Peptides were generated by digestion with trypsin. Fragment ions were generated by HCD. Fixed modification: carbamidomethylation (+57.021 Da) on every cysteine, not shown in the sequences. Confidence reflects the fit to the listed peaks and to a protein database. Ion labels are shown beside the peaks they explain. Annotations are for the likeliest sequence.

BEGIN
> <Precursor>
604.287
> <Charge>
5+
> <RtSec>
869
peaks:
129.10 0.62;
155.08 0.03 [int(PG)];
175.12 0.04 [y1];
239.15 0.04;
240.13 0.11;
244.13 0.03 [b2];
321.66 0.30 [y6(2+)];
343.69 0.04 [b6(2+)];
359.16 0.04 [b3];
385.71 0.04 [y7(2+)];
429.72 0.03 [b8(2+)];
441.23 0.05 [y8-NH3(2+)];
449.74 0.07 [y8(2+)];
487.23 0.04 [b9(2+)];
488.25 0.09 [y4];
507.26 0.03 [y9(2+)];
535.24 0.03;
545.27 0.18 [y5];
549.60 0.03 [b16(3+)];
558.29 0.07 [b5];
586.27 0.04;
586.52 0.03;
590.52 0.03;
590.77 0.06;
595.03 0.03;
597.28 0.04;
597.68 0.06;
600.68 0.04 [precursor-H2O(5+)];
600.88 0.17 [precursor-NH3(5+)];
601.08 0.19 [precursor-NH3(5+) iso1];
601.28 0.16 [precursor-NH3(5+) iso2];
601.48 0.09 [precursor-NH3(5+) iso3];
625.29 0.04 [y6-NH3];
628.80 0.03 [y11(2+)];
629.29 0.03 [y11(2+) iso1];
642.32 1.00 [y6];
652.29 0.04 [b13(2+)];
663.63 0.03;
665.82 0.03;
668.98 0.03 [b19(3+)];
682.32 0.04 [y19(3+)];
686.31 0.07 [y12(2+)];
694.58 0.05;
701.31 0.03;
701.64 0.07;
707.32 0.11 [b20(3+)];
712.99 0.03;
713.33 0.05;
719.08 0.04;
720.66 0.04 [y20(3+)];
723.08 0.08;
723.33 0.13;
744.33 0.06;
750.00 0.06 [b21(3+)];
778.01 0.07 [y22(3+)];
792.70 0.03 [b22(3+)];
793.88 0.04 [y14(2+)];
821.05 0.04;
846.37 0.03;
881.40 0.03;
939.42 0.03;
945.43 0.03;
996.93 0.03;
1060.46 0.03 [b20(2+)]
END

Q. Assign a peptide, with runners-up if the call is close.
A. KDDAKKGDDGSGEKSKDQDDQKPGPSER - almost certain

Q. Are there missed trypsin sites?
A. Cleavage was missed after K1, K5, K6, K14 and K16, for a total of 5.

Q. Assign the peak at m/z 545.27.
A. m/z 545.27 = y5; the last 5 residues (GPSER), charge 1+.

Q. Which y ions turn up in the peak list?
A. y1, y4, y5, y6, y7, y8, y9, y11, y12, y14, y19, y20 and y22.

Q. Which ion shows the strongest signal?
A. m/z 642.32, ion y6, the last 6 residues (PGPSER), charge 1+.